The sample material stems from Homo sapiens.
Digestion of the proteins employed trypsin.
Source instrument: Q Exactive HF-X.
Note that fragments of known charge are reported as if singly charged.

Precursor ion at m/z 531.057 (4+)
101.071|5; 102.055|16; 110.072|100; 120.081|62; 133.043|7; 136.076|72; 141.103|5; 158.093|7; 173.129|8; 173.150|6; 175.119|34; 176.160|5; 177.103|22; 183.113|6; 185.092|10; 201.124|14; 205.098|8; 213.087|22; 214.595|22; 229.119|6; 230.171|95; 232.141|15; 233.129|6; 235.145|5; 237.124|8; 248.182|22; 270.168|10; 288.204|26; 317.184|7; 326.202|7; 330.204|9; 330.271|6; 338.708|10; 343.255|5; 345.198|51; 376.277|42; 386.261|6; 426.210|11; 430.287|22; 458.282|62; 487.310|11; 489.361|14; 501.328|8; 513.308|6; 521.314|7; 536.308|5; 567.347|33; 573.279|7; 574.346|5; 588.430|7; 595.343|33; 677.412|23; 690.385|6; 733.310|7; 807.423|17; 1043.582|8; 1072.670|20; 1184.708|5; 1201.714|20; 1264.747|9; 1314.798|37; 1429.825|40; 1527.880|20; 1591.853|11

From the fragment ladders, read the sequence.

The precursor sits at m/z 531.057 with charge 4+, so the neutral mass is 2120.199 Da.

The y ladder begins at 19.018 (water plus a proton) and is read from the C-terminus:
y1 175.119: +156.101 = R
y2 288.204: +113.085 = L/I
y ion 1072.670: +784.466 = a stretch that the mass alone does not identify
y ion 1201.714: +129.044 = E
y ion 1314.798: +113.084 = L/I
y ion 1429.825: +115.027 = D
The whole peptide (MH+) lies 691.38 above the last y ion, matching a stretch that the mass alone does not identify

The b ladder begins at 1.007 (a proton) and is read from the N-terminus:
b1 345.198: +344.191 = D with the terminal +229.16
b2 458.282: +113.084 = L/I
b3 595.343: +137.061 = H
b5 807.423: +212.080 = possibly D + P

From b 595.343, y 1429.825 and the neutral mass: 97.05 = P

Result: (tmt)-DLHPDLE[784.466]LR, incomplete where a mass is shown. Any L could be I.

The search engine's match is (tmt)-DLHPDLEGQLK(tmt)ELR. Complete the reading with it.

784.466 = GQLK(tmt)E (calculated 784.465)
Total: 2120.200 Da calculated, 2120.199 Da from the precursor.

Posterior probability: 0.99
Fragment ions:
110.072: immonium H
230.171: whole tag
458.282: b2
345.198: b1
1429.825: y10
1314.798: y9
175.119: y1
567.347: a3
595.343: b3
288.204: y2
430.287: a2
213.087: PD internal
1072.670: y7
1201.714: y8
807.423: b5
102.055: immonium E
201.124: DL-CO internal
487.310: K(tmt)E internal
185.092: PD-CO internal
158.093: y1-NH3
229.119: DL internal
101.071: immonium Q